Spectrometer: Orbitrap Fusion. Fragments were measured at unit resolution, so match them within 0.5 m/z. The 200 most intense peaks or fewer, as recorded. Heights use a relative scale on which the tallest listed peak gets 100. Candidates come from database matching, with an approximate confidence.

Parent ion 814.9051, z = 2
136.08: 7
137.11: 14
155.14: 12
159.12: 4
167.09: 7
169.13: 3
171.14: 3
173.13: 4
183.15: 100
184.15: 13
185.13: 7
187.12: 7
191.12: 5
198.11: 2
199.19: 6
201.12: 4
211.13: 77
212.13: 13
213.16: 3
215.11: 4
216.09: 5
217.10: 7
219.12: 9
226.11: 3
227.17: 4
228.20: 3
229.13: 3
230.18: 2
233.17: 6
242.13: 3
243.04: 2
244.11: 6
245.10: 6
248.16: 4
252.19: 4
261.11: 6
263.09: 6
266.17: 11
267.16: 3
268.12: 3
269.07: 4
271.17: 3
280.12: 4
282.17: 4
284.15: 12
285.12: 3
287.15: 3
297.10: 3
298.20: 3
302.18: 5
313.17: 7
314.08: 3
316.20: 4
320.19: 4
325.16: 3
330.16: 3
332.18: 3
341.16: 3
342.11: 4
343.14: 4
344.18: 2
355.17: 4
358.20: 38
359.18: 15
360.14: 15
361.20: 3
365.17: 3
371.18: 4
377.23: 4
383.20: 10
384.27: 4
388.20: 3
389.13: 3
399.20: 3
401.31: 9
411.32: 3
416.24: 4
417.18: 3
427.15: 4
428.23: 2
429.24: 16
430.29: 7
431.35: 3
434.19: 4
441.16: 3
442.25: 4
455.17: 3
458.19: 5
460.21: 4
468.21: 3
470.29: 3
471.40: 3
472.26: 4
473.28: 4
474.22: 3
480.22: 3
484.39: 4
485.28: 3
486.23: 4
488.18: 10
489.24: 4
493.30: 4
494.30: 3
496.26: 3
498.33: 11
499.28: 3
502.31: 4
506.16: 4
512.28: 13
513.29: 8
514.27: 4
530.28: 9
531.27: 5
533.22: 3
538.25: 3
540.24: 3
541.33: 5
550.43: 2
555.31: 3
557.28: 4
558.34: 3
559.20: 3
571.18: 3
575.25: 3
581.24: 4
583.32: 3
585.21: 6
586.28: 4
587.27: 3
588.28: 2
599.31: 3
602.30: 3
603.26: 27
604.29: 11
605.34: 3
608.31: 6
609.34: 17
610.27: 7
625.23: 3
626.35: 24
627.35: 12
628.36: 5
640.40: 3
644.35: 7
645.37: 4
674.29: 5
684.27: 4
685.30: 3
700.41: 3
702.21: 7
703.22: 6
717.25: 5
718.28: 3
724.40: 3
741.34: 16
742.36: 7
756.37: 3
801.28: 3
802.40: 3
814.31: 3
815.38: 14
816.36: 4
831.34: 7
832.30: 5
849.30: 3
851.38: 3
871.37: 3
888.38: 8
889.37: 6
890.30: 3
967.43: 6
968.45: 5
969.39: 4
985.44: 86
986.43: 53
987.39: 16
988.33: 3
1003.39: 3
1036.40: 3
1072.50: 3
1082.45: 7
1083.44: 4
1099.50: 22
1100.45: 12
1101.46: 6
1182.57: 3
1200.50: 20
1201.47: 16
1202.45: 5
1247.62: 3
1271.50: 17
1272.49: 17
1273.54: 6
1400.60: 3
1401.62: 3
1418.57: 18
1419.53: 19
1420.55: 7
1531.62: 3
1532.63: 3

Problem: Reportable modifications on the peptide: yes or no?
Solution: Modified: yes (a heavy SILAC label on K14).

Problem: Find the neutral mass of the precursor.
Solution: 1627.796 Da = 2 × (m/z − 1.00728).

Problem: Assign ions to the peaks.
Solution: 137.11: y1-H2O, 155.14: y1, 183.15: a2, 211.13: b2, 266.17: y2-H2O, 284.15: y2, 330.16: a3, 358.20: b3, 365.17: y3-H2O, 383.20: y3, 401.31: a4, 411.32: b4-H2O, 429.24: b4, 480.22: y4-H2O, 498.33: y4, 499.28: y4 13C, 502.31: a5, 512.28: b5-H2O, 530.28: b5, 608.31: y5-H2O, 609.34: y5-NH3, 610.27: y5-NH3 13C, 626.35: y5 or b6-H2O, 644.35: b6, 645.37: b6 13C, 741.34: y6 or b7, 888.38: y7, 967.43: y8-H2O, 985.44: y8, 986.43: y8 13C, 1003.39: b9, 1082.45: y9-NH3, 1083.44: y9-NH3 13C, 1099.50: y9, 1100.45: y9 13C, 1182.57: y10-H2O, 1200.50: y10, 1201.47: y10 13C, 1271.50: y11, 1272.49: y11 13C, 1400.60: y12-H2O, 1401.62: y12-NH3, 1418.57: y12, 1419.53: y12 13C

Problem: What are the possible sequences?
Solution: PLFATNPFDQDVEK[Label:13C(6)15N(2)]
Assignment confidence: 99%

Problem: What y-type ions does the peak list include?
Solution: y1, y2, y3, y4, y7, y8, y9, y10, y11 and y12.

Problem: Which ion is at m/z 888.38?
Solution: Identity of m/z 888.38: y7 - the last 7 residues (FDQDVEK), charge 1+.

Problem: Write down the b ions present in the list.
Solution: b2, b3, b4, b5, b6 and b9.